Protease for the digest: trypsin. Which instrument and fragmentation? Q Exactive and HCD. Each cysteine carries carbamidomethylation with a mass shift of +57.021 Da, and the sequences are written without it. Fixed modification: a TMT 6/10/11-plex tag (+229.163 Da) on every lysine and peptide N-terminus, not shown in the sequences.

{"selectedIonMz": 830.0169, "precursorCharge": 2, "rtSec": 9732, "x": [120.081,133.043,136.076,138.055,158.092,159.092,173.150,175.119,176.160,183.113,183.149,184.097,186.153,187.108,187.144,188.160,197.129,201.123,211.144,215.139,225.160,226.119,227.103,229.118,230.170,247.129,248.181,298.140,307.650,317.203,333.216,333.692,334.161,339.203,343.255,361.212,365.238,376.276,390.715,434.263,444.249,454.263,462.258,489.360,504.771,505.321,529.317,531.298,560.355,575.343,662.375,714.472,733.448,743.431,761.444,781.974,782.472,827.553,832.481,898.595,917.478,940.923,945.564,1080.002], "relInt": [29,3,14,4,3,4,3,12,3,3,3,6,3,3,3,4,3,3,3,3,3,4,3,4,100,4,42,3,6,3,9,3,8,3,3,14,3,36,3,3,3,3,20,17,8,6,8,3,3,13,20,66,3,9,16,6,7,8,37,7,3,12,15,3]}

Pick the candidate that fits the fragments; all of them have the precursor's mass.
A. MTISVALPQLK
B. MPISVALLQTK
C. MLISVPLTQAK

The answer is MTISVALPQLK, option A. Per candidate, the matched b and y ions number 12 for A, 2 for B and 2 for C.

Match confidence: 0.99
Fragment annotation:
376.276,y1 +K
489.360,y2 +L
714.472,y4 +PQ
827.553,y5 +L
898.595,y6 +A
361.212,b1 +M
462.258,b2 +T
575.343,b3 +I
662.375,b4 +S
761.444,b5 +V
832.481,b6 +A
945.564,b7 +L
444.249,b2-H2O
743.431,b5-H2O
333.216,a1
434.263,a2
733.448,a5
183.113,internal IS-H2O
183.149,internal LP-CO
187.108,internal SV
187.144,internal TI-CO
197.129,internal TI-H2O
201.123,internal IS
211.144,internal LP
215.139,internal TI
226.119,internal PQ
339.203,internal LPQ
230.170,tag ion